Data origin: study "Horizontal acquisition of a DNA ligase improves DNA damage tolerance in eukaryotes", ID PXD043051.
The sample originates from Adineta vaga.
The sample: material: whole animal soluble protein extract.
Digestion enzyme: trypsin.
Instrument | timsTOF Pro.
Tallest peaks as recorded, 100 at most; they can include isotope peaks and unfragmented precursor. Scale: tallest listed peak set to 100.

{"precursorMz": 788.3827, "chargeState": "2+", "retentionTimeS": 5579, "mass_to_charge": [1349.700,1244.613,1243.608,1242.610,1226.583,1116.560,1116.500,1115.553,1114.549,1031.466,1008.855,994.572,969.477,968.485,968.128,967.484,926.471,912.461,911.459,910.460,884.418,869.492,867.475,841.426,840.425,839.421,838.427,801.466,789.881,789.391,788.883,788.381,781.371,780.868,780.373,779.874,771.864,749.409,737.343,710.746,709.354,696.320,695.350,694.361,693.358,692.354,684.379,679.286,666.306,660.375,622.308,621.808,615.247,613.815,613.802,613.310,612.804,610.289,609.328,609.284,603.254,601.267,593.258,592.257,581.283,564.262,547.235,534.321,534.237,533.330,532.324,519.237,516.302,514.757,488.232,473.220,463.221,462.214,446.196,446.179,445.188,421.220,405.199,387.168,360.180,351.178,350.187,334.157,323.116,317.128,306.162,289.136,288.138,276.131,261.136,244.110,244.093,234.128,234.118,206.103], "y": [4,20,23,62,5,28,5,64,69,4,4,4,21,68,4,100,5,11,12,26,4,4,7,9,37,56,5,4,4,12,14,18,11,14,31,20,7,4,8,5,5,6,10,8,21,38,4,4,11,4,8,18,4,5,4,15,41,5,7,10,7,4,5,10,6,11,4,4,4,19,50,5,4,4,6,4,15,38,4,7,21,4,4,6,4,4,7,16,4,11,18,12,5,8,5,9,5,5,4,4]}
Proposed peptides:
1. WFQFGAFC[+57.0215]PLFR	70%
2. WFQFGAFC[+57.0215]PIFR	30%
These differ only by I and L, which have the same mass.
Observed mass: 1574.751 Da
Annotated peaks (best match): a2 = 306.16, b2 = 334.16, b3-17 = 445.19, b3 = 462.21, b3 isotope = 463.22, y4 = 532.32, y4 isotope = 533.33, a4 = 581.28, b4-17 = 592.26, b4-17 isotope = 593.26, b4 = 609.28, b4 isotope = 610.29, y10^2+ = 621.81, y10^2+ isotope = 622.31, b5 = 666.31, y5 = 692.35, y5 isotope = 693.36, y5 2nd isotope = 694.36, y11^2+ = 695.35, b6 = 737.34, precursor-17^2+ = 779.87, precursor-17^2+ isotope = 780.37, precursor-17^2+ 2nd isotope = 780.87, precursor-17^2+ 3rd isotope = 781.37, precursor^2+ = 788.38, precursor^2+ isotope = 788.88, precursor^2+ 2nd isotope = 789.39, y6 = 839.42, y6 isotope = 840.43, y6 2nd isotope = 841.43, b7 = 884.42, y7 = 910.46, y7 isotope = 911.46, y7 2nd isotope = 912.46, y8 = 967.48, y8 isotope = 968.49, y9 = 1114.55, y9 isotope = 1115.55, y9 2nd isotope = 1116.56, y10 = 1242.61, y10 isotope = 1243.61, y10 2nd isotope = 1244.61